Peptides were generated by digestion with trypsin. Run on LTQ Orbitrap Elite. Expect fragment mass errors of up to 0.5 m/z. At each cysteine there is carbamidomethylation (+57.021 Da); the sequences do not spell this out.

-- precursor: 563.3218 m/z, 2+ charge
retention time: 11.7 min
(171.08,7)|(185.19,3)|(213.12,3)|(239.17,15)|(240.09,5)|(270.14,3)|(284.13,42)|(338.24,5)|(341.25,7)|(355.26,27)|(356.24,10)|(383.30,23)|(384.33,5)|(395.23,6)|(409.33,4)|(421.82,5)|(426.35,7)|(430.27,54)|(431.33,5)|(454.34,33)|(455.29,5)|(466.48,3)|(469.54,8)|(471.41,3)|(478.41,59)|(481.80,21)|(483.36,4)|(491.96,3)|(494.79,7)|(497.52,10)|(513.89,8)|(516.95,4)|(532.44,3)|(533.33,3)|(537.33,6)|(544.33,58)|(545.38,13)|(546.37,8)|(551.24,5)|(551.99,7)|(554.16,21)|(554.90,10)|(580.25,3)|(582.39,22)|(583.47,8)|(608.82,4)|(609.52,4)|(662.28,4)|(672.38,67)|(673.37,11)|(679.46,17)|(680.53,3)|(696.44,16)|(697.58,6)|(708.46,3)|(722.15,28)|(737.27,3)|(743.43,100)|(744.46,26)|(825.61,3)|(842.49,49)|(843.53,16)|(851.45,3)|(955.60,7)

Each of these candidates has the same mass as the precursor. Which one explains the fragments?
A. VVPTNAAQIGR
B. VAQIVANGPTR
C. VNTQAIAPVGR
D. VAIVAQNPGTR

Answer D: VAIVAQNPGTR. Counting the matched b and y ions gives 3 for A, 8 for B, 1 for C and 15 for D.

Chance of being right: 99%
Peak labels: y(7) = 743.43, y(6) = 672.38, y(9)(2+) = 478.41, y(5) = 544.33, y(4) = 430.27, y(8) = 842.49, b(3) = 284.13, b(5) = 454.34, a(4) = 355.26, y(7) M+1 = 744.46, b(4) = 383.30, b(6) = 582.39, p-18(2+) = 554.16, b(7)-17 = 679.46, y(8) M+1 = 843.53, b(7) = 696.44, y(5) M+1 = 545.38, y(6) M+1 = 673.37, y(10)(2+) = 513.89, y(9)-18(2+) = 469.54, b(6) M+1 = 583.47, y(9) = 955.60, a(5) = 426.35, b(2) = 171.08, b(7) M+1 = 697.58, b(5) M+1 = 455.29, y(8)(2+) = 421.82, y(4) M+1 = 431.33, b(4) M+1 = 384.33, b(7)-17 M+1 = 680.53